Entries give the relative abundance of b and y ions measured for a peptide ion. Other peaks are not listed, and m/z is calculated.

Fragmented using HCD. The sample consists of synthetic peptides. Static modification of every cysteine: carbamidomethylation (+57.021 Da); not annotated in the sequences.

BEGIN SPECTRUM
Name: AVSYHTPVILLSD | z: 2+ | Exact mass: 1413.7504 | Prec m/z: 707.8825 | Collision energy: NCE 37
134.045 <170> y1
171.113 <70> b2
221.077 <729> y2
258.145 <40> b3
334.161 <90> y3
378.687 <30> b7^2
558.267 <310> b5
659.315 <999> b6
756.367 <70> b7
855.436 <739> b8
968.520 <729> b9
1081.604 <280> b10
END SPECTRUM

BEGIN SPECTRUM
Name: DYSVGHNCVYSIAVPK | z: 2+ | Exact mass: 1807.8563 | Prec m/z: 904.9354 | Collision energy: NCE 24
147.113 <30> y1
244.166 <999> y2
343.234 <60> y3
366.130 <40> b3
414.271 <70> y4
598.245 <40> b10^2
641.761 <110> b11^2
644.329 <80> y11^2
659.278 <60> b6
672.840 <140> y12^2
722.374 <110> y13^2
733.822 <150> b13^2
765.890 <130> y14^2
773.321 <40> b7
777.451 <40> y7
783.356 <30> b14^2
847.422 <120> y15^2
933.352 <30> b8
1032.420 <70> b9
1036.550 <40> y9
1150.593 <40> y10
1195.484 <70> b10
1282.516 <40> b11
1287.651 <50> y11
1344.673 <90> y12
1395.600 <50> b12
1466.637 <180> b13
1565.705 <490> b14
END SPECTRUM

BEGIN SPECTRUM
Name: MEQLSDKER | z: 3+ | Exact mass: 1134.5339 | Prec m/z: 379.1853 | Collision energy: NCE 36
175.119 <619> y1
216.632 <30> y3^2
261.090 <60> b2
274.145 <80> y4^2
304.162 <320> y2
317.661 <160> y5^2
374.203 <30> y6^2
389.149 <20> b3
432.257 <889> y3
547.283 <330> y4
634.315 <999> y5
747.400 <539> y6
END SPECTRUM

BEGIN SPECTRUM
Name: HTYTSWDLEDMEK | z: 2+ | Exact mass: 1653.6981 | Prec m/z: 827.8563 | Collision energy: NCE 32
147.113 <260> y1
239.114 <999> b2
276.155 <180> y2
402.177 <80> b3
407.196 <300> y3
446.185 <10> b7^2
502.727 <20> b8^2
503.225 <60> b4
522.223 <350> y4
567.249 <20> b9^2
590.257 <50> b5
651.265 <200> y5
764.349 <310> y6
776.336 <50> b6
879.376 <200> y7
891.363 <250> b7
1004.447 <70> b8
1065.456 <140> y8
1133.490 <50> b9
1152.488 <190> y9
1248.517 <180> b10
1253.535 <260> y10
1379.557 <40> b11
1416.599 <420> y11
1508.600 <40> b12
1517.646 <230> y12
END SPECTRUM

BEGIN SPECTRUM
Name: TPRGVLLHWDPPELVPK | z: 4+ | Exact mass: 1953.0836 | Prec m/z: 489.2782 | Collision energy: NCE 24
147.113 <53> y1
228.663 <40> y4^2
244.166 <386> y2
256.153 <13> b5^2
341.710 <93> y6^2
343.234 <133> y3
390.237 <67> y7^2
392.549 <146> b10^3
424.900 <27> b11^3
437.767 <40> b8^2
456.318 <293> y4
500.265 <27> b13^3
511.299 <13> b5
585.361 <200> y5
588.320 <959> b10^2
603.333 <27> b16^3
618.353 <40> y16^3
636.846 <999> b11^2
682.413 <120> y6
737.467 <13> b7
749.894 <280> b13^2
779.466 <40> y7
806.436 <107> b14^2
1175.632 <40> b10
END SPECTRUM

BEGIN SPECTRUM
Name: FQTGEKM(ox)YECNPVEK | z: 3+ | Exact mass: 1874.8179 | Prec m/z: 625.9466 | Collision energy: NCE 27
147.113 <70> y1
276.134 <340> b2
276.155 <60> y2
377.182 <30> b3
472.277 <110> y4
519.732 <10> y8^2
563.246 <30> b5
586.320 <40> y5
657.297 <50> y10^2
691.341 <10> b6
702.782 <20> b11^2
721.818 <30> y11^2
746.350 <160> y6
750.329 <220> y12^2
800.853 <999> y13^2
838.376 <10> b7
864.882 <50> y14^2
875.393 <60> y7
1038.456 <70> y8
1185.491 <40> y9
END SPECTRUM

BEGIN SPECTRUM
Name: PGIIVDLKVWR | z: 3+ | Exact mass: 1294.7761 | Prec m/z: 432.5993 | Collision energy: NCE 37
155.081 <559> b2
175.119 <420> y1
268.166 <539> b3
294.684 <90> y4^2
351.227 <100> y5^2
361.198 <360> y2
381.250 <160> b4
408.740 <60> y6^2
458.274 <80> y7^2
460.267 <999> y3
480.318 <30> b5
514.816 <30> y8^2
588.362 <539> y4
595.345 <60> b6
701.446 <430> y5
816.473 <470> y6
915.541 <380> y7
1028.625 <150> y8
END SPECTRUM